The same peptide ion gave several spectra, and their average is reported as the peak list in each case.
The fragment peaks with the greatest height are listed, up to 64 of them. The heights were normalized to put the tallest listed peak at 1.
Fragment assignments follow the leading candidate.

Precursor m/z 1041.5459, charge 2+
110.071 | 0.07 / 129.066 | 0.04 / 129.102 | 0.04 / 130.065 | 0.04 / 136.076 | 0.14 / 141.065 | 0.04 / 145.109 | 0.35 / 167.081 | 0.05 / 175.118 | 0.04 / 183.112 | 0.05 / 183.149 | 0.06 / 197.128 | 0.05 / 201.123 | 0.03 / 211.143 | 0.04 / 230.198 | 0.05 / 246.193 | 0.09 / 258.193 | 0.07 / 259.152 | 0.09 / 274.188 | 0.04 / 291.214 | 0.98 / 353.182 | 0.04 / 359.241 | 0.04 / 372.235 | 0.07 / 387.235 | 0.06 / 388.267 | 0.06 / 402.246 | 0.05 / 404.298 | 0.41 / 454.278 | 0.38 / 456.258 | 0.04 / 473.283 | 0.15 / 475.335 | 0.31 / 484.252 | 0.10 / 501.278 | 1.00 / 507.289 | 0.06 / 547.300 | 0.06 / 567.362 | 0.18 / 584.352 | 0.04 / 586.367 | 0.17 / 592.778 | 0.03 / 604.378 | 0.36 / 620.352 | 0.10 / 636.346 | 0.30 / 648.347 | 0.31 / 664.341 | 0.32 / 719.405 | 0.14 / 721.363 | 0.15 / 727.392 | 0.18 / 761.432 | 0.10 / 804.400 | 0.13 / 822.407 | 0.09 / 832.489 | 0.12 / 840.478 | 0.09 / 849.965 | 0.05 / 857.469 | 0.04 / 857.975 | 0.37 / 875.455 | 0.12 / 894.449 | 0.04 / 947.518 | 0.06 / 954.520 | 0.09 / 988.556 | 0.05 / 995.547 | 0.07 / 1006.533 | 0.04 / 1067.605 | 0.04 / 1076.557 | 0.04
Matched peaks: b3 (501.278); y1 (291.214); y2 (404.298); y4 (604.378); tag ion (145.109); b4 (664.341); y3 (475.335); a4 (636.346); y4-H2O (586.367); b5 (721.363); a3 (473.283); imm Y (136.076); y5 (719.405); b6-H2O (804.400); y6 (832.489); b3-NH3 (484.252); b6 (822.407); b1 (258.193); b2 (387.235); y7 (947.518); a1 (230.198); b8 (1006.533); a2 (359.241); y8 (1076.557); y1-NH3 (274.188)
Proposed sequence: (itraq4)-LENYGTAIEDIDEAIK(itraq4)
Conf.: very high, 99%
Other candidates: -
Chemical formula: C86[13C]6H148N20[15N]2O32; Calculated monoisotopic mass: 2081.0772 Da; Intensity explained: 63%

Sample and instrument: Species: Plasmodium falciparum. Fragmented by HCD.